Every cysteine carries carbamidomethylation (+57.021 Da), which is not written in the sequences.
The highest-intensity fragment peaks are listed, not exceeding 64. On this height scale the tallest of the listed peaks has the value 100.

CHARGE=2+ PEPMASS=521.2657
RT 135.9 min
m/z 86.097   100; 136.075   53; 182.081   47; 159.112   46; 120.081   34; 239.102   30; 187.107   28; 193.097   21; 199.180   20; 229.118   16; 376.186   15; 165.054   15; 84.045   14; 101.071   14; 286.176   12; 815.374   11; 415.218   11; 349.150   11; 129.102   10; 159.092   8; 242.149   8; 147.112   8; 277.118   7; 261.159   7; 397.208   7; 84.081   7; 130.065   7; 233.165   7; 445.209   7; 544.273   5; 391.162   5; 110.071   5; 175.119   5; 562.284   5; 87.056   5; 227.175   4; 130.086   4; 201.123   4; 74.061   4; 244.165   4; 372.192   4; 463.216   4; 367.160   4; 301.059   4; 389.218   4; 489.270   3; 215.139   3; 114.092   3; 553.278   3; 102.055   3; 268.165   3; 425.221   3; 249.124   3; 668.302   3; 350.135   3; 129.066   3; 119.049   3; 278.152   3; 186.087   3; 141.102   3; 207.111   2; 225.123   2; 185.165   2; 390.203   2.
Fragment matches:
imm(T) 74.061
imm(E-H2O) 84.045
imm(K-NH3) 84.081
imm(L/I) 86.097
imm(N) 87.056
imm(Q) 101.071
imm(E) 102.055
imm(H) 110.071
y1-H2O 129.102
y1-NH3 130.086
y1 147.112
b2 215.139
b3-H2O 268.165
b3 286.176
y3-NH3 372.192
y3 389.218
Leading candidate: ITATHENQK
Est. probability: 35%
Another precursor seems to contribute: LLFDQFMK/2 at m/z 521.28, with b2 227.175, y2 278.152, y3 425.221, b4 489.270, y4 553.278, y6 815.374

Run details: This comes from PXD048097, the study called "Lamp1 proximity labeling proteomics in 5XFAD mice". This one is from Mus musculus. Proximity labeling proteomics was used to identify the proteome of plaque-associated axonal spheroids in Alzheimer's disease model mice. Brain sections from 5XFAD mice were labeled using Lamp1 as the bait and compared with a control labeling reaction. Sample details: treatment: proximity labeling with Lamp1 bait. Protease for the digest: trypsin. Mass spectrometer: Q Exactive. Fragmentation method: HCD.